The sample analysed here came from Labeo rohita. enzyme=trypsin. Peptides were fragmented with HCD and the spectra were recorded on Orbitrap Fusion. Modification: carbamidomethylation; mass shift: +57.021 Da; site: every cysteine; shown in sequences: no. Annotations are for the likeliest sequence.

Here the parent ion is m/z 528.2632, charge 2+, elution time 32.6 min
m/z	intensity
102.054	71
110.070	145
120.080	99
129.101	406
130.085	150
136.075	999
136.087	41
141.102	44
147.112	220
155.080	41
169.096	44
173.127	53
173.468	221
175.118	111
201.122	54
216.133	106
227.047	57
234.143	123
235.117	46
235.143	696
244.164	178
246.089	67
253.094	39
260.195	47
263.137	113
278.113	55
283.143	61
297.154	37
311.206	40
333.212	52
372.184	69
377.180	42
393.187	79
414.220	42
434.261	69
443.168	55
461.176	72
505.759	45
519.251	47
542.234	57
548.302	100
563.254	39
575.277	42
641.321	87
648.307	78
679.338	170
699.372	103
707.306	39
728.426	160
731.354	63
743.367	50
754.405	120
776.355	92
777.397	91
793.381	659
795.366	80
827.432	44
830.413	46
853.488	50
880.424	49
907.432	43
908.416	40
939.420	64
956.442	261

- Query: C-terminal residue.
  Lysine, K.

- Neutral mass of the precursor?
  The m/z less the proton mass (1.00728), all multiplied by 2, is 1054.512 Da.

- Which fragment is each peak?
  147.112	y1
234.143	y2
333.212	y3
434.261	y4
548.302	y5
679.338	y6
793.381	y7
956.442	y8
263.137	b2
377.180	b3
129.101	y1-H2O
130.085	y1-NH3
216.133	y2-H2O
776.355	y7-NH3
939.420	y8-NH3
235.143	a2
519.251	parent-H2O^2
173.127	TV-CO internal
201.122	TV internal
246.089	NM internal
278.113	YN internal
461.176	NMNT internal
136.075	imm Y

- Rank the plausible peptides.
  VYNMNTVSK 99%

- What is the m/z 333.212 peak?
  Ion y3 is the peak at m/z 333.212: the last 3 residues (VSK), charge 1+.

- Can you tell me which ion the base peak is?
  mz=136.075; ion=imm Y; description=the immonium ion of tyrosine